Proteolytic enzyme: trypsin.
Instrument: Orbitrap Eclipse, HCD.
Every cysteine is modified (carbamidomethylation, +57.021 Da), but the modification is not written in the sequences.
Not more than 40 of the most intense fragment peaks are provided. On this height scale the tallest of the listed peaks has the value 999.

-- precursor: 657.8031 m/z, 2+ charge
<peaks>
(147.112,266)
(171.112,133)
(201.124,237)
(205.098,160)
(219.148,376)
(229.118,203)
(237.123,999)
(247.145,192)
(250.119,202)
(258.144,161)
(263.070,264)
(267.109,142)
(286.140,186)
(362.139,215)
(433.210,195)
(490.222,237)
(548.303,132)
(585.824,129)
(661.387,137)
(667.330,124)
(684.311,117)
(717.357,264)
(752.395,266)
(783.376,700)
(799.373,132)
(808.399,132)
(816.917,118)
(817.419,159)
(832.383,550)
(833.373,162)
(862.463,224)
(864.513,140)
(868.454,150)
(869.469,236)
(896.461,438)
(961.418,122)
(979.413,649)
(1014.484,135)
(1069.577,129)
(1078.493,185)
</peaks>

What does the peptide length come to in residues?
Number of residues: 12.

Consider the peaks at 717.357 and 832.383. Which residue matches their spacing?
Between the peaks lies a gap of 115.026, matching aspartate (D), for which the residue mass is 115.027.

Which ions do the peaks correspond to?
237.123,y2 +FA
205.098,b2 +FG
433.210,b4 +VE
717.357,b7 +QGV
832.383,b8 +D
979.413,b9 +M(ox)
1078.493,b10 +V
961.418,b9-H2O
1014.484,b10-CH4SO
286.140,GVE internal
362.139,VDM(ox) internal

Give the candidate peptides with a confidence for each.
FGVEQGVDM(ox)VFA (0.99)

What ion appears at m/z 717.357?
The identity of the m/z 717.357 peak is b7: the first 7 residues (FGVEQGV), charge 1+.

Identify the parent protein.
Pyruvate kinase (H671_4g13041, A0A098KXC0), residues 337 to 348; number of other genes with the same peptide: 2.

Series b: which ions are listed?
b2, b4, b7, b8, b9 and b10.

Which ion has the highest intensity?
The peak at m/z 237.123 comes from y2, that is, the last 2 residues (FA), charge 1+.